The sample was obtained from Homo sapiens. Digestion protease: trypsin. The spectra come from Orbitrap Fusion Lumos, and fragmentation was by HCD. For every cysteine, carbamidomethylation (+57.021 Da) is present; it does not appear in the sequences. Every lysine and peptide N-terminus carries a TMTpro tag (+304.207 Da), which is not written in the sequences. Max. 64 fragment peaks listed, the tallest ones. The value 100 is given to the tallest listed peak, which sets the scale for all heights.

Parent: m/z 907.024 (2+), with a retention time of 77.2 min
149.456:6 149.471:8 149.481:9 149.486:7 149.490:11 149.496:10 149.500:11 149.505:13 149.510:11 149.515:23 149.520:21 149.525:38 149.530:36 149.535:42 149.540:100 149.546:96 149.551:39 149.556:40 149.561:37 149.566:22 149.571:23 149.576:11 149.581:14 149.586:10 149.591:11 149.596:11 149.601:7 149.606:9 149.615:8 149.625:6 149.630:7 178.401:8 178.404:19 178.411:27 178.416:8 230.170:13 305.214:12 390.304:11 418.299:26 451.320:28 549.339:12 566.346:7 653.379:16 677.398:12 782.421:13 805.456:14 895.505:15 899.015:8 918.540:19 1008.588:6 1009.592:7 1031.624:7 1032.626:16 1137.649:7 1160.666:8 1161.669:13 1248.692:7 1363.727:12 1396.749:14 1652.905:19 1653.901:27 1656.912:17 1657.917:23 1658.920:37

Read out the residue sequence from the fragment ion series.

A neutral mass of 1812.033 Da follows from the precursor at m/z 907.024 with charge 2+.

y ladder, read from the C-terminal end, beginning with water plus a proton (19.018):
y1 451.320: +432.302 = K(+304.21)
y2 566.346: +115.026 = D
y3 653.379: +87.033 = S
y4 782.421: +129.042 = E
y5 895.505: +113.084 = L/I
y6 1008.588: +113.083 = L/I
From the last y ion up to MH+: 804.45 = an open gap

b series from the N-terminal end, starting value H+ (1.007):
b1 418.299: +417.292 = L/I with the terminal +304.21
b2 549.339: +131.040 = M
b3 677.398: +128.059 = Q
b4 805.456: +128.058 = Q
b5 918.540: +113.084 = L/I
b6 1031.624: +113.084 = L/I
b7 1160.666: +129.042 = E
Step from the final b ion to the whole peptide (MH+ - H2O): 634.36 = an open gap

Peptide matched to the spectrum: LMQQLLESDK, computed mass 1812.031 Da. These steps cannot tell L from I.

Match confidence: firm, 99%
Peak annotations: 451.320 (y1), 418.299 (b1), 918.540 (b5), 653.379 (y3), 895.505 (y5), 805.456 (b4), 782.421 (y4), 549.339 (b2), 305.214 (tag ion), 677.398 (b3), 390.304 (a1), 1160.666 (b7), 1031.624 (b6), 1009.592 (y6 iso1), 566.346 (y2), 1008.588 (y6)